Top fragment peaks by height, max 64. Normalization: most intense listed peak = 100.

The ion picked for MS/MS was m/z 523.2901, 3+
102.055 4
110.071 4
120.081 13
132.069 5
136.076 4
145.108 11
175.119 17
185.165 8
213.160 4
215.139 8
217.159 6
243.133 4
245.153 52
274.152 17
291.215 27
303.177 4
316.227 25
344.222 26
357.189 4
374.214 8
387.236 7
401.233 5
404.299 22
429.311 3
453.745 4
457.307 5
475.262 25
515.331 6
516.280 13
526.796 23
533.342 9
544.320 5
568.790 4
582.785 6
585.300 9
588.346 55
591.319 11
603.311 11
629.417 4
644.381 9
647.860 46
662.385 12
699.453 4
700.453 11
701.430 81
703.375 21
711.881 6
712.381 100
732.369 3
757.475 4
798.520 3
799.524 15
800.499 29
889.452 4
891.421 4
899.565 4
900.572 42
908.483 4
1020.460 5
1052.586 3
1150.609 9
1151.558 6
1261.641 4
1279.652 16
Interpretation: (itraq4)-ELESFREELK(itraq4) (confidence 99%)
Theoretical neutral mass: 1566.8497 Da; Error: -0.8 ppm; Explained intensity: 29%; From protein: Alpha-2-macroglobulin receptor-associated protein (Lrpap1, P55302); Residues: 276-285; Protein's organism: Mus musculus; Measured neutral mass: 1566.848 Da
Interpreted peaks:
102.055	immonium E
120.081	immonium F
145.108	whole tag
274.152	b1
291.215	y1
387.236	b2
401.233	y5-NH3^2
404.299	y2
453.745	b6^2
515.331	y3-H2O
516.280	b3
526.796	y7^2
533.342	y3
582.785	b8^2
585.300	b4-H2O
591.319	y8^2
603.311	b4
647.860	y9^2
662.385	y4
732.369	b5-H2O
889.452	b6-NH3
1052.586	y7

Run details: Taxonomy: Mus musculus. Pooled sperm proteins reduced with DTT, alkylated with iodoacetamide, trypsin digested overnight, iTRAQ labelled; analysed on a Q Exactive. Experimental condition: material: sperm; itraq mix: Cmtm4 knockout and wild type. The sample was digested using trypsin. The mass spectrometer used for acquisition was Q Exactive.